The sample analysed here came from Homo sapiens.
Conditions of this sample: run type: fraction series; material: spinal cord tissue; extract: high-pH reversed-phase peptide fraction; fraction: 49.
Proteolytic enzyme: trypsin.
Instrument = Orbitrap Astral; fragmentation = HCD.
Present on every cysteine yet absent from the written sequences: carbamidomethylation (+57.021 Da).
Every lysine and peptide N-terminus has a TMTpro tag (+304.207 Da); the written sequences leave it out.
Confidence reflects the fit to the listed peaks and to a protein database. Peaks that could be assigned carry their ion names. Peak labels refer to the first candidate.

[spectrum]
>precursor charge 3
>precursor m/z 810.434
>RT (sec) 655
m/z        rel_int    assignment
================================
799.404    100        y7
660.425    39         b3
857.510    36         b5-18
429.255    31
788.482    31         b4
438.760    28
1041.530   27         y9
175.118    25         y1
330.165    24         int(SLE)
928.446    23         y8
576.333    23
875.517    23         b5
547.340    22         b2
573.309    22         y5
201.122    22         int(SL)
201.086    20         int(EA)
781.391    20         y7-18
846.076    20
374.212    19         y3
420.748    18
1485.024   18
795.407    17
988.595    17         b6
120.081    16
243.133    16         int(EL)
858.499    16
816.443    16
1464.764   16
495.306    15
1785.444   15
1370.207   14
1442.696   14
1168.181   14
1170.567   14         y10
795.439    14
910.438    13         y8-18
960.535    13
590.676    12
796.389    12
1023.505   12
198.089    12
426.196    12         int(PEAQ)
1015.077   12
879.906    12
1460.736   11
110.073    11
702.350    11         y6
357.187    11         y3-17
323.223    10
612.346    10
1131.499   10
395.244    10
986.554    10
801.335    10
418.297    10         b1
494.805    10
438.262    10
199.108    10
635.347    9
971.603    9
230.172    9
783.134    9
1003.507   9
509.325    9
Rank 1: LELQSLEAAEIEPEAQAQR
Assignment confidence: very strong, 99%
Other contenders: -
Modifications: only the fixed ones
Formula: C98[13C]7H174N26[15N]2O37
Share of listed intensity explained: 50%
Backbone bonds with an ion: 14 of 18
Protein match: Serine/threonine-protein kinase 11-interacting protein (STK11IP, Q8N1F8)
Position in protein: 580-598
Species: Homo sapiens
Observed mass: 2428.280 Da